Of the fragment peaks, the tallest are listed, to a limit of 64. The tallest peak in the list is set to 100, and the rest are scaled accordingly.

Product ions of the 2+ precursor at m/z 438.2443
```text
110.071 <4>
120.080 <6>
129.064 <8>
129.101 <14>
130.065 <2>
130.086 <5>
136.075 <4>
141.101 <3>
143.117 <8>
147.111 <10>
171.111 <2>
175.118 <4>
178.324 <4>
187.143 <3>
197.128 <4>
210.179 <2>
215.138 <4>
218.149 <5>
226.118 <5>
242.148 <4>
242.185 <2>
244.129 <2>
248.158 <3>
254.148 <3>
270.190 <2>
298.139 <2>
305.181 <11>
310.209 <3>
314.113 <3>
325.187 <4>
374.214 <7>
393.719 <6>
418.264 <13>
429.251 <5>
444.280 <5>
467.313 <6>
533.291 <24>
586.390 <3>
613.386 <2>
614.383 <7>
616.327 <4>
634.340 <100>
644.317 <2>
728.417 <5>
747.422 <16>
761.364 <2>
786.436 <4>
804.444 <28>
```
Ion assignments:
147.111  y1+ +K
218.149  y2+ +A
305.181  y3+ +S
418.264  y4+ +L
533.291  y5+ +D
634.340  y6+ +T
747.422  y7+ +I
374.214  y7++
804.444  y8+ +G
129.064  b2+ +AG
242.148  b3+ +I
129.101  y1-H2O+
130.086  y1-NH3+
616.327  y6-H2O+
786.436  y8-H2O+
393.719  y8-H2O++
325.187  b4-H2O+
143.117  internal GI-CO
171.111  internal GI
187.143  internal IT-CO
197.128  internal IT-H2O
215.138  internal IT
Assignment: AGITDLSAK 99%
Mods: none; Molecular formula: C37H66N10O14; Mass error: -2.2 ppm; Backbone bonds with an ion: 8 of 8; Precursor neutral mass: 874.474 Da; Cleavage: one end was not made by the enzyme; Stretches of unproven order: none

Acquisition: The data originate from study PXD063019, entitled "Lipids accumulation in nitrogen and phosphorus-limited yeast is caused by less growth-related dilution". Species listed for the study: Yarrowia lipolytica and Rhodotorula toruloides. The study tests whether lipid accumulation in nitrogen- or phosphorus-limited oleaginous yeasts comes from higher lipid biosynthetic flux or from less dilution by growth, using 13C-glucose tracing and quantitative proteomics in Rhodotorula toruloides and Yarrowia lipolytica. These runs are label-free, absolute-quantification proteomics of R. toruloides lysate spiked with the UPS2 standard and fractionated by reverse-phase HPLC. The sample: strain: IFO0880; material: cells; method: label-free data-dependent acquisition, Orbitrap Fusion Lumos. Digestion was done with trypsin. The technique used to fragment the peptides was HCD.